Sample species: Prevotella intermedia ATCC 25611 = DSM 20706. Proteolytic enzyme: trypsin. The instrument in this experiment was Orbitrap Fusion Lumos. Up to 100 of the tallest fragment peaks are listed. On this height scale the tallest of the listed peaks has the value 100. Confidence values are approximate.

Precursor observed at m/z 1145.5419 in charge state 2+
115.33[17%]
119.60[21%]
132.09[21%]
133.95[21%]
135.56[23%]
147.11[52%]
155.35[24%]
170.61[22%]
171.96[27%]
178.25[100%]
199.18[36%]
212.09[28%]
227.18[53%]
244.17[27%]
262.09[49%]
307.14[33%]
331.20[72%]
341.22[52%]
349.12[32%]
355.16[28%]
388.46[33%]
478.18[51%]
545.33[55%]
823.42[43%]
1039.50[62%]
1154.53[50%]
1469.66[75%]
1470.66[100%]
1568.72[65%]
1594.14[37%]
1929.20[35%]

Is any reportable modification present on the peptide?
Yes, the peptide has oxidation on M4.

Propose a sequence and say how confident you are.
LINM(+15.99)SFVDSLDSEYDTLSPK
Conf.: 99%
Alternative assignments: none found

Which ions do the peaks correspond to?
y1+ 147.11
a2+ 199.18
b2+ 227.18
y2+ 244.17
internal NM(+15.99) 262.09
y3+ 331.20
b3+ 341.22
internal NM(+15.99)S 349.12
y5+ 545.33
y7+ 823.42
y9+ 1039.50
y10+ 1154.53
y13+ 1469.66
y13+ isotope 1470.66